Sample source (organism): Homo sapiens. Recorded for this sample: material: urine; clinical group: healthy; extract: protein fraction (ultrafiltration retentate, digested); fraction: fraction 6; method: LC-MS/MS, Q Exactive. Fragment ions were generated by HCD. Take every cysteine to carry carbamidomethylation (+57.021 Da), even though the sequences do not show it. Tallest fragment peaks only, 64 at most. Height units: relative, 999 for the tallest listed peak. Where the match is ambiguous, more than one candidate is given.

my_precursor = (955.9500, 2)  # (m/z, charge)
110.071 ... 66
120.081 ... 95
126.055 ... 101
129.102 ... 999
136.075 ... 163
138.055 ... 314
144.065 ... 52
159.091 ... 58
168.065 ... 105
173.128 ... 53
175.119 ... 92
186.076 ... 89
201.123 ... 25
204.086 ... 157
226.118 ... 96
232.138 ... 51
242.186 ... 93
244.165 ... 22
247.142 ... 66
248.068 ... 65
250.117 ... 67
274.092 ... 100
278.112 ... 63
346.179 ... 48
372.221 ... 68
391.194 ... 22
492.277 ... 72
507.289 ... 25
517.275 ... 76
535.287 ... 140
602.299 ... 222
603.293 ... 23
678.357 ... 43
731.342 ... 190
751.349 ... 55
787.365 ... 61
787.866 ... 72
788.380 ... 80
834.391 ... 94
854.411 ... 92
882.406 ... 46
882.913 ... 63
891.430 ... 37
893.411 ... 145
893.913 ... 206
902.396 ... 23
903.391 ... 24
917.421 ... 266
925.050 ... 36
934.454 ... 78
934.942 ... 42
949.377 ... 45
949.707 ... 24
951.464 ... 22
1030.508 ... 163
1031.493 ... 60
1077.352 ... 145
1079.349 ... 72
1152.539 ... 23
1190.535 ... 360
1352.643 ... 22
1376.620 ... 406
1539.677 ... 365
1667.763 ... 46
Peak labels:
136.075 → Y immonium
159.091 → W immonium
175.119 → y1
226.118 → b2-H2O
232.138 → y2
242.186 → int(IK)
346.179 → y3
372.221 → b3
507.289 → a4
517.275 → b4-H2O
535.287 → b4
602.299 → y6
731.342 → y7
834.391 → y13++
917.421 → y8
1030.508 → y9
1190.535 → y10
1376.620 → y11
1539.677 → y12
1667.763 → y13
Top candidate: [Carbamyl]-SIKYWCLWEGAQNGR
Estimated probability: 0.99
Modifications: carbamylation on the N-terminus | Formula: C85H123N25O24S | Theoretical neutral mass: 1909.8894 Da | Precursor error: -2.0 ppm | Explained intensity: 43% | Bond coverage: 11 of 14 | From protein: Polymeric immunoglobulin receptor (PIGR, P01833) | Residues: 380-394 | Taxon: Homo sapiens